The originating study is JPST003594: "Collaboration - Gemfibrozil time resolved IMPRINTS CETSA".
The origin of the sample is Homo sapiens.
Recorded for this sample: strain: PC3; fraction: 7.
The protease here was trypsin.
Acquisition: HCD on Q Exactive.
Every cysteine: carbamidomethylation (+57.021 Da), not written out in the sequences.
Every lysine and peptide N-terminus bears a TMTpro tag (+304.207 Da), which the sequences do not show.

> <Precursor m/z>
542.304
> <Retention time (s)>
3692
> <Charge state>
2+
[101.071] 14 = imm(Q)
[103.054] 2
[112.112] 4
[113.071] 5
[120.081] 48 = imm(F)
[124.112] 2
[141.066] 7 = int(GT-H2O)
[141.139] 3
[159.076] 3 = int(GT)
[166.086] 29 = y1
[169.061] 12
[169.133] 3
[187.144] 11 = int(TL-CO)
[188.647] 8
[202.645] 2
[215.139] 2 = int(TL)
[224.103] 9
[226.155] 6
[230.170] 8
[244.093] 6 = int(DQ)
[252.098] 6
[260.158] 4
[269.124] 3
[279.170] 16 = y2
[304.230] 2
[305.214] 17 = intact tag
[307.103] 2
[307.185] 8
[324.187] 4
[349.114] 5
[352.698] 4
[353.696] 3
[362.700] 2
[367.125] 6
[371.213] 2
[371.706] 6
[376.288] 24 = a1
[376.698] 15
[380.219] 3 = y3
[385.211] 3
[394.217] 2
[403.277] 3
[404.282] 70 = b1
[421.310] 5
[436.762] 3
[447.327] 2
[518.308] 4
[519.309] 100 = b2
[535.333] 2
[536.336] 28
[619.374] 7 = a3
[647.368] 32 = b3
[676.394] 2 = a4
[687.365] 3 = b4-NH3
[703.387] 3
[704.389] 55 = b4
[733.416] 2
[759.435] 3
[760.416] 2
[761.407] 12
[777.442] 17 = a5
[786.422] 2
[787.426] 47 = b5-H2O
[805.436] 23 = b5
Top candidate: VDQGTLF
P(correct): 98%
Formula: C43[13C]7H79N9[15N]2O15
Calculated mass: 1082.5933 Da
Explained intensity: 72%
Bonds covered: 6 of 6
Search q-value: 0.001
Neutral mass: 1082.593 Da
Termini: one end was not made by the enzyme
Stretches of unproven order: none